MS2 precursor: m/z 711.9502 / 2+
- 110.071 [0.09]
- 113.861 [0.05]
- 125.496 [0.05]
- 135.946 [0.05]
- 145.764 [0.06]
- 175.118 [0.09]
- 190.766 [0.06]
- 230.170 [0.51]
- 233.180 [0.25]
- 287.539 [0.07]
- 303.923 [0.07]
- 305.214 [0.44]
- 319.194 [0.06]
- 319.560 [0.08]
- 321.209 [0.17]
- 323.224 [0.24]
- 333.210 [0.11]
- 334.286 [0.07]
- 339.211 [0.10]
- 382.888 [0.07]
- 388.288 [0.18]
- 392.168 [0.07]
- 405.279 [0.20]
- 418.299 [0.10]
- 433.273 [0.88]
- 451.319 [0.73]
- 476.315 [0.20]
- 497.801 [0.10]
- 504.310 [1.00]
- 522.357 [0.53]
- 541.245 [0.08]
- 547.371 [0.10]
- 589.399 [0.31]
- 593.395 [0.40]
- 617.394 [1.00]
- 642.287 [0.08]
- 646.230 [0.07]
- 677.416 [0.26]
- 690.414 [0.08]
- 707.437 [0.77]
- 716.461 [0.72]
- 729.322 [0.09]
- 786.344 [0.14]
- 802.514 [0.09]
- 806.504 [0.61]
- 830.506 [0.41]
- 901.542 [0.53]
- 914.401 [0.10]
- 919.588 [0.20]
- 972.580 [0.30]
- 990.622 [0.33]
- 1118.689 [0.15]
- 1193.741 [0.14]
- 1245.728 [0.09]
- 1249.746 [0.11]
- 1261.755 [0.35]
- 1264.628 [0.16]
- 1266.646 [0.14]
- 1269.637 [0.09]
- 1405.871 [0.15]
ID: [+304.2071]-QAIVNAAK[+304.2071]
Probability correct: 0.99
Not ruled out: nothing close
PTMs: a TMTpro tag on the N-terminus and a TMTpro tag on K8 | Precursor mass error: +0.5 ppm | Bond coverage: 7 of 7 | Source protein: Copine-3 (Cpne3, Q8BT60) | Species: Mus musculus
Peak assignments:
451.319: y1
522.357: y2
593.395: y3
707.437: y4
806.504: y5
919.588: y6
990.622: y7
433.273: b1
504.310: b2
617.394: b3
716.461: b4
830.506: b5
901.542: b6
972.580: b7
690.414: y4-NH3
405.279: a1
476.315: a2
589.399: a3
802.514: a5
305.214: tag ion

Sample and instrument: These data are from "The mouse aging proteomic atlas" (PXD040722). The sample was sourced from Mus musculus. Sample details: strain: C57BL/6J; genotype: wild type; mixed in run: ages 6, 15, 24 and 30 months. Proteins were subjected to digestion with trypsin. For these measurements the instrument was Orbitrap Fusion Lumos.